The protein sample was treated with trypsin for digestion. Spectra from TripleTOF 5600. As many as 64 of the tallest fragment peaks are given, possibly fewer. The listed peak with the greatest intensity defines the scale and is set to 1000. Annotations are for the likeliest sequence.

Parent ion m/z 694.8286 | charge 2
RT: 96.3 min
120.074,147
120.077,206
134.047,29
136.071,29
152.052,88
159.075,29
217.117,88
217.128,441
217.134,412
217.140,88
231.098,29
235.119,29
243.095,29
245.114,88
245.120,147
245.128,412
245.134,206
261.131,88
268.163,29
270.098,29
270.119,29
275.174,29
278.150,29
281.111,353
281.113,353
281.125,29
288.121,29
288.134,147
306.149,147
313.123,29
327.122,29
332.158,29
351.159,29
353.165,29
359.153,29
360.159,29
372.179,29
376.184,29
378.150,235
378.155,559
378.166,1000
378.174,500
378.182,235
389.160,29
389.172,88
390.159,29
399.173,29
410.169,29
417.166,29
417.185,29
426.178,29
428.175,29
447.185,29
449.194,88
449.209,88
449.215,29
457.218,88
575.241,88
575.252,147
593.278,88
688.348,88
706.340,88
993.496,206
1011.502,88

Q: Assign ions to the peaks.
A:
134.047: y1
281.113: y2
378.166: y3
449.209: y4
159.075: b2
288.121: b3
389.172: b4
706.340: b7
360.159: y3-H2O
428.175: b5-H2O
575.241: b6-H2O
288.134: internal TGF-H2O
306.149: internal TGF

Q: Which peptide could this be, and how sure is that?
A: TGETGFLSFAPFD
Reliability: near certain

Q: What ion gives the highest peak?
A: m/z 378.166 corresponds to y3, i.e. the last 3 residues (PFD), charge 1+.

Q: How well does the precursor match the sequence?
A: The error is +9.4 ppm, given a calculated m/z of 694.8221.